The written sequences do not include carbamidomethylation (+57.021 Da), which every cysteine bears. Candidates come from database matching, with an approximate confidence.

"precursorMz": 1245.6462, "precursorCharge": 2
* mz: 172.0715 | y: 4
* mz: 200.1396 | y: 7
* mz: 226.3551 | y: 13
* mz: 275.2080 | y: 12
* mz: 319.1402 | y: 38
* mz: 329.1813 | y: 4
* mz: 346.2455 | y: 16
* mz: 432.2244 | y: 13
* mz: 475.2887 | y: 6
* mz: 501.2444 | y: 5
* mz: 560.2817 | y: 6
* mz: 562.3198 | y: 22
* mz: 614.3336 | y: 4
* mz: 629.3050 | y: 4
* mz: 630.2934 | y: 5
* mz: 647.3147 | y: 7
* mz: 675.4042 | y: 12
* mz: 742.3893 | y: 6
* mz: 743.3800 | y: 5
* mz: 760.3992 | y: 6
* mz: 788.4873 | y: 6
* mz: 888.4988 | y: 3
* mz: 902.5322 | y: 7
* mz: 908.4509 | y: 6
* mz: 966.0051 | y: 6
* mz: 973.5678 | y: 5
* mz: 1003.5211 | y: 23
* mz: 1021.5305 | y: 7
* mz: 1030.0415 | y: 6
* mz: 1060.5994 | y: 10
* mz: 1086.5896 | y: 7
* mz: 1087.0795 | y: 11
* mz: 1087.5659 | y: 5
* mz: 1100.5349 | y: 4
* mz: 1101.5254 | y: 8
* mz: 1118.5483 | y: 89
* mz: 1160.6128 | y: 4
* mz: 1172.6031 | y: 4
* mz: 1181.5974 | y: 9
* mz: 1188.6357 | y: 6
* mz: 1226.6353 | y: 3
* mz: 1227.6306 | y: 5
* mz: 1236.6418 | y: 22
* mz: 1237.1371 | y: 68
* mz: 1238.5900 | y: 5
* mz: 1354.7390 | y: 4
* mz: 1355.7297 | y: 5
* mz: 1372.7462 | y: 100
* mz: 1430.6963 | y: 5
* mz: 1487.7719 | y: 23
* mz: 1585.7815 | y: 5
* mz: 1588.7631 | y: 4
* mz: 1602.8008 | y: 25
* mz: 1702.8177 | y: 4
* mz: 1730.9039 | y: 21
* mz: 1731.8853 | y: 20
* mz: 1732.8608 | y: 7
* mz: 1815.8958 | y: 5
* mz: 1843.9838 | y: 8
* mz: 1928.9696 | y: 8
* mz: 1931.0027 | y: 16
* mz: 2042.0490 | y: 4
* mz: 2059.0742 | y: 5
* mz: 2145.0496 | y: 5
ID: NGFIQSLKDDPSQSTNVLGE(me)AKK
Chance of being right: 0.45
Precursor neutral mass: 2489.278 Da
Annotation:
1372.7462: y13
1118.5483: b10
1237.1371: prec-NH3(2+)
319.1402: b3
1602.8008: y15
1003.5211: b9
1487.7719: y14
1236.6418: prec-H2O(2+)
1730.9039: y16
1931.0027: y18
346.2455: y3
432.2244: b4
275.2080: y2
1060.5994: y10
1101.5254: b10-NH3
1843.9838: y17
200.1396: internal AK
1086.5896: y20(2+)
647.3147: b6
1021.5305: y19-NH3(2+)
742.3893: b7-H2O
1030.0415: y19(2+)
966.0051: y18(2+)
760.3992: b7
560.2817: b5
743.3800: b7-NH3
1430.6963: b13
2145.0496: b20
1585.7815: y15-NH3
2059.0742: y19
973.5678: y9
630.2934: b6-NH3
1355.7297: y13-NH3
172.0715: b2
1354.7390: y13-H2O
1172.6031: b22(2+)
2042.0490: y19-NH3
629.3050: b6-H2O
329.1813: internal IQS
1100.5349: b10-H2O
888.4988: b8

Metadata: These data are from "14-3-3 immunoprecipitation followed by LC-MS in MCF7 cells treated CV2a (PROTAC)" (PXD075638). The biological source of the sample is Homo sapiens. Experimental condition: strain: MCF7; material: cells; extract: pan-14-3-3 immunoprecipitation. The peptides come from proteins digested with trypsin. Fragmentation by HCD; spectra measured on Orbitrap Exploris 480.